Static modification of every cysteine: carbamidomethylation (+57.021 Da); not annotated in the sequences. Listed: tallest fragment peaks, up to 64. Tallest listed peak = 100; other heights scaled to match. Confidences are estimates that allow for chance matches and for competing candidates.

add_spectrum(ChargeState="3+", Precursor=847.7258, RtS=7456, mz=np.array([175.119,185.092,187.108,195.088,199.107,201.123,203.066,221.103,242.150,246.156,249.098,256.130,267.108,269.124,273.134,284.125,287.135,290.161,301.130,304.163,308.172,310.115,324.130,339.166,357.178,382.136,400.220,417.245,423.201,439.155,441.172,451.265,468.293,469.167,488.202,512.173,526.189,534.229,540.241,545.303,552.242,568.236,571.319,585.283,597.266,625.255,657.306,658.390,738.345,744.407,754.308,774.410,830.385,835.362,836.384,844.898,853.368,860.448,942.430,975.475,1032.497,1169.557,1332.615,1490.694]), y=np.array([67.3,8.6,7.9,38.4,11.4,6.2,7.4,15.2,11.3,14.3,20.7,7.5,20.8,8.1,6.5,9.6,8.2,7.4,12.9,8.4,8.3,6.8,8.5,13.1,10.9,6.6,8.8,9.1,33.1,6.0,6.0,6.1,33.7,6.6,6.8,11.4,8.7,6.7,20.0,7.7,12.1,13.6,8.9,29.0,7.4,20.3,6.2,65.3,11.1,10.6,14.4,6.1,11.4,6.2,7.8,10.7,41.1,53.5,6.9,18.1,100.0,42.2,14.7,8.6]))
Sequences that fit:
- VSDEHGIDPTGTYHGDSDLQLER - very strong
PTMs: none
Elemental formula: C106H161N31O42
Calculated monoisotopic mass: 2540.1415 Da
Precursor mass error: +5.5 ppm
Matched intensity: 78%
Backbone bonds with an ion: 16 of 22
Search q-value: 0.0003
Protein match: Tubulin beta-1/beta-2 chain (TUBB1, P04690)
Taxon: Chlamydomonas reinhardtii
Observed mass: 2540.156 Da
Interpreted peaks: y1 175.119, y2 304.163, y3 417.245, y4 545.303, y5 658.390, y7 860.448, y8 975.475, y9 1032.497, y10 1169.557, y10++ 585.283, y11 1332.615, y13 1490.694, y15++ 844.898, b2 187.108, b5 568.236, b6 625.255, b7 738.345, b8 853.368, y2-NH3 287.135, y3-NH3 400.220, y15-NH3++ 836.384, b3-H2O 284.125, b8-H2O 835.362, a5 540.241, a6 597.266, int(HG) 195.088, int(PT) 199.107, int(SD) 203.066, int(LQ) 242.150, int(EH-H2O) 249.098, int(PTG) 256.130, int(EH) 267.108, int(YH-CO) 273.134, int(YH) 301.130, int(HGI) 308.172, int(HGD) 310.115, int(EHG) 324.130, int(DLQ) 357.178, int(DEH) 382.136, int(HGID) 423.201, int(DEHG) 439.155, int(SDEH) 469.167

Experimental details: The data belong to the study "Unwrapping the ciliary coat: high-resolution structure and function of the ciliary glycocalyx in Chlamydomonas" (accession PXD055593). The sample comes from Chlamydomonas reinhardtii. The study characterises the ciliary glycocalyx of Chlamydomonas reinhardtii, whose main component is the mucin-like glycoprotein FMG1B, using cryo-EM, cryo-ET and proteomics, and compares wild type with fmg1b and fmg1a-fmg1b mutants. The runs deposited here are in-source CID LC-MS/MS analyses of isolated cilia from the wild-type strain, used to identify N-glycosites of FMG1B. Digestion: trypsin. MS instrument: Q Exactive HF | fragmentation: HCD.